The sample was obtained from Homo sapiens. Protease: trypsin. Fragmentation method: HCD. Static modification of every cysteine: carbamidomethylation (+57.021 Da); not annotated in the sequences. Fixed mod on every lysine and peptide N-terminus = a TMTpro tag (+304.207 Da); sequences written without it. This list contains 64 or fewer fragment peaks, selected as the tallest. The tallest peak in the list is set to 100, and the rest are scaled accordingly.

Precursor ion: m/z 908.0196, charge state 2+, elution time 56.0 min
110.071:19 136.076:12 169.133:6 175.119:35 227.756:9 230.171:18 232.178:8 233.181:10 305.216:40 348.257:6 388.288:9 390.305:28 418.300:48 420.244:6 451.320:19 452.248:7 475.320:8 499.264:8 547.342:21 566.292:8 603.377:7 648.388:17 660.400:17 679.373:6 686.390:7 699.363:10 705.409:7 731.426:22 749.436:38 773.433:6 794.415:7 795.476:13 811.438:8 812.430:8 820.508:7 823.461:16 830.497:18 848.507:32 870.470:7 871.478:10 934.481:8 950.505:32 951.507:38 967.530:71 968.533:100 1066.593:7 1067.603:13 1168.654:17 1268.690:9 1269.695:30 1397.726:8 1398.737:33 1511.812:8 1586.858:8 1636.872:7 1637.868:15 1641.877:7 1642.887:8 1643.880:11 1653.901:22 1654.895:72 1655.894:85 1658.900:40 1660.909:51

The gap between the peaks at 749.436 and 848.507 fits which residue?
The residue matching the gap of 99.071 is valine (V), residue mass 99.068.

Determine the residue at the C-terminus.
Arginine, R.

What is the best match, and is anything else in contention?
IETTVPPSGLNLNR - 99%

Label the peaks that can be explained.
175.119 = y1 | 305.216 = tag ion | 390.305 = a1 | 418.300 = b1 | 452.248 = int PPSGL | 499.264 = y4-17 | 547.342 = b2 | 566.292 = int PPSGLN | 648.388 = b3 | 686.390 = y6 | 699.363 = y13(2+) | 731.426 = b4-18 | 749.436 = b4 | 773.433 = y7 | 820.508 = a5 | 830.497 = b5-18 | 848.507 = b5 | 870.470 = y8 | 950.505 = y9-17 | 951.507 = y9-17 isotope | 967.530 = y9 | 1066.593 = y10 | 1168.654 = b9-18 | 1268.690 = y12 | 1397.726 = y13

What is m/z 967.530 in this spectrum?
The peak at m/z 967.530 comes from y9, that is, the last 9 residues (PPSGLNLNR), charge 1+.